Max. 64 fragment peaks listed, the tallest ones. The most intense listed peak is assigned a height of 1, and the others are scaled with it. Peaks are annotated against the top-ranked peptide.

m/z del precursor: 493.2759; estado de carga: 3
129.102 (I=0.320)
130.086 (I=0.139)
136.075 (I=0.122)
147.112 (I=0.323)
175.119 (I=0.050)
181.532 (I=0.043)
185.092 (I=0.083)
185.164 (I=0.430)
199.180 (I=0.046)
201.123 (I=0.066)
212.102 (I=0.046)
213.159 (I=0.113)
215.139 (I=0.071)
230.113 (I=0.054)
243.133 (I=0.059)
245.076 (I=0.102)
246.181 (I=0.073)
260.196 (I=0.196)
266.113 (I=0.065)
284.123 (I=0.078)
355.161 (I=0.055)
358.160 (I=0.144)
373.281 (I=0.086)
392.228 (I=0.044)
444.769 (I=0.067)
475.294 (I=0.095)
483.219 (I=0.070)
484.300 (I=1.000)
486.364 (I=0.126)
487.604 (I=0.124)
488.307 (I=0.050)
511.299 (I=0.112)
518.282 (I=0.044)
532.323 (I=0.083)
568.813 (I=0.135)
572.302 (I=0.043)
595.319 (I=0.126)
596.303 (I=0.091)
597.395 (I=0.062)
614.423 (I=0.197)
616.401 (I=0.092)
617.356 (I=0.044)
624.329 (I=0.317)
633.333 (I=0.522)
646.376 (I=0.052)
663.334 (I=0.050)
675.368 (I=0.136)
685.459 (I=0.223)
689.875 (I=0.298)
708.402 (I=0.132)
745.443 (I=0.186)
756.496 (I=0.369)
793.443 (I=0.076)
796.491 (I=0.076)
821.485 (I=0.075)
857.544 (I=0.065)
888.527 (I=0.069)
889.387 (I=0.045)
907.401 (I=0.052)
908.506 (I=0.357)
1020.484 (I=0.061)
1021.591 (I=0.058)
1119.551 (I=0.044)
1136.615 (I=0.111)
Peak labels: 147.11 y1 +K, 246.18 y2 +V, 488.31 y4 +EI, 616.40 y5 +K, 745.44 y6 +E, 908.51 y7 +Y, 1021.59 y8 +I, 511.30 y8++, 1136.62 y9 +D, 568.81 y9++, 633.33 y10++ +E, 689.88 y11++ +I, 213.16 b2 +VI, 1119.55 b9, 129.10 y1-H2O, 130.09 y1-NH3, 624.33 y10-H2O++, 185.16 a2, 487.60 precursor-NH3+++, 215.14 IE-CO internal, 243.13 IE internal, 245.08 ED internal, 358.16 IED internal, 136.08 imm Y
Rank 1: VIEDIYEKEIVK, 0.99
Elemental formula: C68H112N14O22
Calculated monoisotopic mass: 1476.8076 Da
Mass error: -1.1 ppm
Explained intensity: 49%
Source protein: RNA helicase aquarius (AQR, O60306)
Position in protein: 45-56
Precursor neutral mass: 1476.806 Da
Residues whose order the peaks leave open: none
Probable co-eluting peptide: QTAAQLILK (2+), giving 230.11 b2, 260.20 y2, 373.28 y3, 486.36 y4, 614.42 y5, 685.46 y6, 756.50 y7, 857.54 y8

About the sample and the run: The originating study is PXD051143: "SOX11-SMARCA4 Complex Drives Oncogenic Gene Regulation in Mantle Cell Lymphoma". Taxonomy: Homo sapiens. The sample: strain: JVM2; material: nuclear protein extract; genotype: BioID2-SOX11 fusion; treatment: doxycycline 0.1 ug/mL and biotin 50 uM; time: 24 h; extract: streptavidin pull-down of biotinylated proteins. The peptides result from digestion with trypsin. Fragmentation: HCD; instrument: Orbitrap Fusion Lumos.